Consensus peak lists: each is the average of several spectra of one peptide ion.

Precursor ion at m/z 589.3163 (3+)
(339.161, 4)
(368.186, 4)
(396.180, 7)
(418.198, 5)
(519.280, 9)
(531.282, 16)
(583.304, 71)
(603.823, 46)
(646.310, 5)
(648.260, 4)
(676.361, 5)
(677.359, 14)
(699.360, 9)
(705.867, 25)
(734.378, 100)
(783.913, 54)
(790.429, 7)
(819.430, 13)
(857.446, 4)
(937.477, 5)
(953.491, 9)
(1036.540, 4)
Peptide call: QAVGGFPRPPIDLGADR [firm, 99%]
Mods: none
Marked peaks: b4-NH3 339.161; b5-NH3 396.180; y4 418.198; y5 531.282; parent-H2O(3+) 583.304; y11(2+) 603.823; y6 646.310; internal PRPPID 676.361; y12(2+) 677.359; y13(2+) 705.867; y14(2+) 734.378; y15(2+) 783.913; y16(2+) 819.430; y9 953.491

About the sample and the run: The sample derives from Zea mays. Precursors were fragmented using CID.